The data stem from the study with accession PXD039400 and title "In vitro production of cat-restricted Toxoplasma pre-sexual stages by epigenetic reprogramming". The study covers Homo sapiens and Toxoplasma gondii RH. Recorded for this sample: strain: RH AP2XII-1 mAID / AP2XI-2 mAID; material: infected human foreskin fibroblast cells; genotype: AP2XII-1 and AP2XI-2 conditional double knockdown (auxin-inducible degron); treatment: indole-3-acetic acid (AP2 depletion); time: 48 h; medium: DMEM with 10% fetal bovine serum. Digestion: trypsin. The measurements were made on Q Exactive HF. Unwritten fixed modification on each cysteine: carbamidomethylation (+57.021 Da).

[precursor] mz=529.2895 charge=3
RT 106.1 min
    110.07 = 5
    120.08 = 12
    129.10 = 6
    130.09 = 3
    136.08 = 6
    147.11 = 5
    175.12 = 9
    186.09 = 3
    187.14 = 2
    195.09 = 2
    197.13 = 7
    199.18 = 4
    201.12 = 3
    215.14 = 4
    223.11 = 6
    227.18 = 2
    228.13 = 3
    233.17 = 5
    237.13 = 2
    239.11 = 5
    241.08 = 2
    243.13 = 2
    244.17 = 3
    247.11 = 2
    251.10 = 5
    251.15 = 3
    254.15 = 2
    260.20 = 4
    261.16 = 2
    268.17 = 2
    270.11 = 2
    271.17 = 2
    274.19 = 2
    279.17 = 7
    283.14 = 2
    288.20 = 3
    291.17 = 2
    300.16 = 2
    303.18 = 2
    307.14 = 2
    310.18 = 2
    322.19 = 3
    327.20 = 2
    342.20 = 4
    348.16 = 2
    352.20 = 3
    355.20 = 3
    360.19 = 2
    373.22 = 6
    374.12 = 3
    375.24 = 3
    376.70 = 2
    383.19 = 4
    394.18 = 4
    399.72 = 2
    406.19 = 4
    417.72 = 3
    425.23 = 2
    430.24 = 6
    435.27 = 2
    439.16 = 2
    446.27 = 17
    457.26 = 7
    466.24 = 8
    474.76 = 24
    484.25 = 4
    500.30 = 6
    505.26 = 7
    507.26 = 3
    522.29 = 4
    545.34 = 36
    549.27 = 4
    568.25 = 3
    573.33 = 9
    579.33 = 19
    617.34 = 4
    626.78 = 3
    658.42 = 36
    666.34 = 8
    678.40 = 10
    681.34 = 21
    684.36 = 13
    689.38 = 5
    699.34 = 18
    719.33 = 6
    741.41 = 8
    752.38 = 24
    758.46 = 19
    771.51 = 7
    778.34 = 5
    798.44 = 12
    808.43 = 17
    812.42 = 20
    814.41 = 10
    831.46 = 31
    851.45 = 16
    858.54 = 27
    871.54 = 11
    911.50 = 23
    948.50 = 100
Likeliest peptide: LFYTIPVAHNPTGR, 0.99
Modified residues: none
Calculated monoisotopic mass: 1584.8413 Da
Explained intensity: 31%
Bonds covered: 7 of 13
Source protein: Aminotransferase, putative (BN1205_062670, B9PWE5)
Species: Toxoplasma gondii
Observed mass: 1584.847 Da
Stretches of unproven order: L1-F2, Y3-I5, H9-N10, P11-G13
Labelled peaks: 110.07 (H immonium); 120.08 (F immonium); 136.08 (Y immonium); 175.12 (y1); 233.17 (a2); 261.16 (b2); 268.17 (int(PVA)); 376.70 (y7^2); 417.72 (y8-NH3^2); 430.24 (y4); 466.24 (y9-NH3^2); 474.76 (y9^2); 507.26 (b4-H2O); 522.29 (y10-H2O^2); 681.34 (y6); 752.38 (y7); 851.45 (y8); 948.50 (y9)